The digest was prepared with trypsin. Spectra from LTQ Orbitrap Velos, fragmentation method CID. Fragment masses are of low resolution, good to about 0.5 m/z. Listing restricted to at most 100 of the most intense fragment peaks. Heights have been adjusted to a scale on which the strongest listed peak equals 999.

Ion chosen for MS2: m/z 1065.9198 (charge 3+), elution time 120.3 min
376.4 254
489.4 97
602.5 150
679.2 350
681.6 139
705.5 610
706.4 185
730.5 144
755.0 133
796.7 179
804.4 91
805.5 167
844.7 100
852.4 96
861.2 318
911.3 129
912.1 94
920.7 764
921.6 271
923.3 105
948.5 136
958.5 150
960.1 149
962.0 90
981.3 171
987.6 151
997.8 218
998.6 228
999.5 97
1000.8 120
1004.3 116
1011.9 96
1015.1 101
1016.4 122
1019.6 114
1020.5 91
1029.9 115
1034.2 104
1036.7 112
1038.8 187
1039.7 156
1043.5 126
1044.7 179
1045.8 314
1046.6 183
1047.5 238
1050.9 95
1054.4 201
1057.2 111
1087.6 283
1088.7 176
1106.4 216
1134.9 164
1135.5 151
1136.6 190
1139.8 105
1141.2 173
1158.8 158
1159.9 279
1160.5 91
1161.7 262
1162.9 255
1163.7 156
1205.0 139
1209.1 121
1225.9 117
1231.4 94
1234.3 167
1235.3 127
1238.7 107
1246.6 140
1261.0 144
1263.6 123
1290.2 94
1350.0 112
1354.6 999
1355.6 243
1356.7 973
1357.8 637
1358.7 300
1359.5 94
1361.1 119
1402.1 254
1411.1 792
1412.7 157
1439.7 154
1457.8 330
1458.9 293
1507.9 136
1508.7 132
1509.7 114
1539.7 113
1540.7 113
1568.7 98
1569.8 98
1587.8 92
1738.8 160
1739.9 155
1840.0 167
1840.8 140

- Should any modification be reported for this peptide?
  Yes, modified as follows: a TMT 6/10/11-plex tag on the N-terminus and a TMT 6/10/11-plex tag on K25.

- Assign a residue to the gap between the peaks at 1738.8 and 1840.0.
  Measured gap 101.2 versus residue mass 101.0: a match to threonine (T).

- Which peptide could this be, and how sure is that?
  (tmt)-APPPLPPVYSMETETPTAEDIQLLK(tmt) - 0.99

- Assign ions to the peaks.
  b23 2+ at 1354.6, y10 at 1356.7, b24 2+ at 1411.1, b15 2+ at 920.7, y10 isotope at 1357.8, b5 at 705.5, y10 2+ at 679.2, y11 at 1457.8, b14-H2O 2+ at 861.2, y11 isotope at 1458.9, y7 at 1087.6, b9 at 1161.7, y1 at 376.4, b8 at 998.6, b5 isotope at 706.4, y7 isotope at 1088.7, b13 2+ at 805.5, b15 at 1840.0, b14 at 1738.8, y8 at 1158.8, b14 isotope at 1739.9, y6 at 958.5, y3 at 602.5, y4 at 730.5, y20 2+ at 1246.6, b15 isotope at 1840.8, b12 2+ at 755.0, b17 2+ at 1019.6, y13 2+ at 844.7, b8 isotope at 999.5, y2 at 489.4

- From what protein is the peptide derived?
  Serine/threonine-protein phosphatase 2A 56 kDa regulatory subunit (Ppp2r5d, Q7TNL5), residues 517 to 541.

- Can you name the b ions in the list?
  b5, b8, b9, b12, b13, b14, b15, b17, b23 and b24.